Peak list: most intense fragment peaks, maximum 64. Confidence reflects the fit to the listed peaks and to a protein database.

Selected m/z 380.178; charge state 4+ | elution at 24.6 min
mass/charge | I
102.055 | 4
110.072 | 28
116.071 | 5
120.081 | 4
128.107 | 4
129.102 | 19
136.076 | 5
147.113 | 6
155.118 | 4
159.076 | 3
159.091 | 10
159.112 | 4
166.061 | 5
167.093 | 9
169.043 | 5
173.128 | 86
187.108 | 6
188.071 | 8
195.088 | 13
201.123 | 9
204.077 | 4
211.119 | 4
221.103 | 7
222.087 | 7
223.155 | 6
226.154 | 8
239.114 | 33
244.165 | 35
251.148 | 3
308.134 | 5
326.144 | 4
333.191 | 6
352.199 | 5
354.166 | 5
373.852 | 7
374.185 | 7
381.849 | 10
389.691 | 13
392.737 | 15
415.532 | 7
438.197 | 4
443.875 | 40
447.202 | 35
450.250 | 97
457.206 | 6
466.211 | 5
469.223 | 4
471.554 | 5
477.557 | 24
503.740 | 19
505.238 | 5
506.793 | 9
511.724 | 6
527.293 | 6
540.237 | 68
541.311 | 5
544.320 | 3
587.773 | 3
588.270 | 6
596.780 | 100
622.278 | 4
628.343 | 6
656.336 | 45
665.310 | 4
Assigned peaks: 622.28: y4, 389.69: y5(2+), 447.20: y6(2+), 511.72: y7(2+), 540.24: y8(2+), 596.78: y9(2+), 665.31: y10(2+), 443.88: y10(3+), 477.56: y11(3+), 326.14: b3, 438.20: y6-18(2+), 587.77: y9-18(2+), 588.27: y9-17(2+), 308.13: b3-18, 352.20: int. THI, 102.06: immonium E, 110.07: immonium H, 159.09: immonium W
Proposed sequence: STHIGEDRC[Carbamidomethyl]RTW
Est. probability: 99%
Intensity explained: 39%; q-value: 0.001; Protein match: LETM1 domain-containing protein 1 (LETMD1, Q6P1Q0); Organism: Homo sapiens; Neutral mass: 1516.683 Da; Termini: one end was not made by the enzyme

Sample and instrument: Sample origin: Homo sapiens. Conditions of this sample: material: prefrontal cortex, sarkosyl-insoluble filament extract; clinical group: FTLD-TDP type C; extract: sarkosyl-insoluble, chymotrypsin digest; fraction: 1. The digest was prepared with chymotrypsin. The mass spectrometer used was Q Exactive Plus, with HCD as the fragmentation method.